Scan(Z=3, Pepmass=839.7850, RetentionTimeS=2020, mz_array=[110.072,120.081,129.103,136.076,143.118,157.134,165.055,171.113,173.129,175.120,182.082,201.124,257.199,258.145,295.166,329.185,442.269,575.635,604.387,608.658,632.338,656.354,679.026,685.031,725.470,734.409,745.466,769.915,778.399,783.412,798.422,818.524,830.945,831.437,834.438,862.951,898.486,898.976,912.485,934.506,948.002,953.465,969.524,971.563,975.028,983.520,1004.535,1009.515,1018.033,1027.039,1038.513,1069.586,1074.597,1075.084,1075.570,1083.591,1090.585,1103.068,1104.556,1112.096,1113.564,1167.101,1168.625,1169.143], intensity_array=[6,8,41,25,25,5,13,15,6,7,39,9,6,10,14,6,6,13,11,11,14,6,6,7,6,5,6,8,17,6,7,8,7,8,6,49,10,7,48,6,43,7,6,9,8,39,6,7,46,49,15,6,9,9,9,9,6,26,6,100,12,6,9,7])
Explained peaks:
ion	m/z
y1 +Y	182.082
y2 +I	295.166
b2 +KK	257.199
b2++	129.103
b5 +AYI	604.387
b7 +TL	818.524
b12++	734.409
b13++ +A	769.915
b14++ +G	798.422
b15++ +E	862.951
b16++ +V	912.485
b17++ +A	948.002
b18++ +A	983.520
b19++ +S	1027.039
b20++ +L	1083.591
b21++ +G	1112.096
b22++ +I	1168.625
b19-H2O++	1018.033
b21-H2O++	1103.068
VA-CO internal	143.118
VA internal	171.113
SL-CO internal	173.129
SL internal	201.124
SLG internal	258.145
VAAS internal	329.185
immonium Y	136.076
Candidates, best first: {"KKAYITLKDEYNAGEVAASLGIY": "99%"}
Elemental formula: C115H181N27O36 | Calculated monoisotopic mass: 2516.3163 Da | Error: +6.7 ppm | Cleavages seen: 14 of 22 | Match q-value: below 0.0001 | From protein: Large ribosomal subunit protein uL23 (rpl23, Q6LX09) | Location: 64-86 | Protein's organism: Methanococcus maripaludis | Precursor neutral mass: 2516.333 Da | Order not shown by the fragments: A3-I5, T6-L7, K8-N12

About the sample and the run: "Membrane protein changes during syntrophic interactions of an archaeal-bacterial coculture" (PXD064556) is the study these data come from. The study's record names Nitratidesulfovibrio vulgaris str. Hildenborough and Methanococcus maripaludis S2. Experimental condition: treatment: monoculture; material: whole cells; medium: CCMA medium, anaerobic, 37 °C; time: stationary phase. The digestion used trypsin. Mass spectrometer Orbitrap Exploris 480, fragmentation HCD.